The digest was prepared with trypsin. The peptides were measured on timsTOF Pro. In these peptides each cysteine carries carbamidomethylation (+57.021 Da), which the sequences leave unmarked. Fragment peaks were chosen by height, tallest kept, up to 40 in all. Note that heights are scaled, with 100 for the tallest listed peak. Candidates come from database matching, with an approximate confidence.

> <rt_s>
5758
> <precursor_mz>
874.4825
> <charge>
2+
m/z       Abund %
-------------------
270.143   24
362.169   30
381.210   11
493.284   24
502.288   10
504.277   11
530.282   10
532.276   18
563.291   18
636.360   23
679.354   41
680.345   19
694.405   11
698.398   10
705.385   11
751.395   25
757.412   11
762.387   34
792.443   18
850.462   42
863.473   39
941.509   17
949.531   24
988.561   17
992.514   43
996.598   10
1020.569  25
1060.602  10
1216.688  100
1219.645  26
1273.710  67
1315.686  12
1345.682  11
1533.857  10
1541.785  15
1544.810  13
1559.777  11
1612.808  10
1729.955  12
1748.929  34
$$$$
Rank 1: DVFLGPVAVVDNYVLK (confidence 0.99)
Theoretical neutral mass: 1746.9556 Da
Precursor mass error: -3.0 ppm
Share of listed intensity explained: 39%
Backbone bonds with an ion: 8 of 15
Order not shown by the fragments: D1-V2, P6-V7, D11-K16
What each peak is:
362.169	b3
504.277	a5
532.276	b5
751.395	y6
850.462	y7
949.531	y8
1020.569	y9
1216.688	y11
1273.710	y12
1533.857	y14
Probable second peptide in the scan: VSTLENIEAIWAQFK (2+), giving b5 530.282, y5 679.354, y7 863.473, y8 992.514, y10 1219.645